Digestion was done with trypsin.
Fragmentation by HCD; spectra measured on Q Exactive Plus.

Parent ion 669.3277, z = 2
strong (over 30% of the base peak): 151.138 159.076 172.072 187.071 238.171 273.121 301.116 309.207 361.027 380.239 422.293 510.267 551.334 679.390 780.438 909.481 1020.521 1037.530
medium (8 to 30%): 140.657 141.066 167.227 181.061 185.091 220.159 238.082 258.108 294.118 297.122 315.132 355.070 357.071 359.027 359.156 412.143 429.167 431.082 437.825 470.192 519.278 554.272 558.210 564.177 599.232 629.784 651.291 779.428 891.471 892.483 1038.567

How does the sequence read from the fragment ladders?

Since the precursor at m/z 669.3277 has charge 2+, its neutral mass is 1336.641 Da.

y series from the C-terminal end, starting value H2O + H+ (19.018):
y1 151.138: +132.120 = K(+4.03)
y2 238.171: +87.033 = S
y3 309.207: +71.036 = A
y4 422.293: +113.086 = L/I
y5 551.334: +129.041 = E
y6 679.390: +128.056 = Q
y7 780.438: +101.048 = T
y8 909.481: +129.043 = E
y9 1037.530: +128.049 = Q
Subtract the last y ion from the whole peptide (MH+): 300.12 = a gap, perhaps H + Y, or N + W

Stepping through the b ions from the N-terminus, beginning from a proton (1.007):
b ion 172.072: +171.065 = a gap, perhaps G + N
b ion 301.116: +129.044 = E
b ion 429.167: +128.051 = Q
b ion 558.210: +129.043 = E

Putting the steps together: [171.065 Da]EQETQELASK[Label:2H(4)]. This is not a full sequence. Read L as L or I.

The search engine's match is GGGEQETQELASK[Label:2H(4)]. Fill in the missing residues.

GGG weighs 171.064, for the gap of 171.065.
Whole peptide: calculated 1336.641 Da, measured 1336.641.

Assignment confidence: 99%
Matched peaks: y1 151.138; y2 238.171; y3 309.207; y4 422.293; y5 551.334; y6 679.390; y7 780.438; y8 909.481; y9 1037.530; y9(2+) 519.278; b3 172.072; b4 301.116; b5 429.167; b6 558.210; y2-H2O 220.159; y8-H2O 891.471; y9-NH3 1020.521; y9-H2O(2+) 510.267; b5-NH3 412.143; a4 273.121; AS-H2O internal 141.066; AS internal 159.076; GE internal 187.071; EQ internal 258.108; GEQ internal 315.132; QET internal 359.156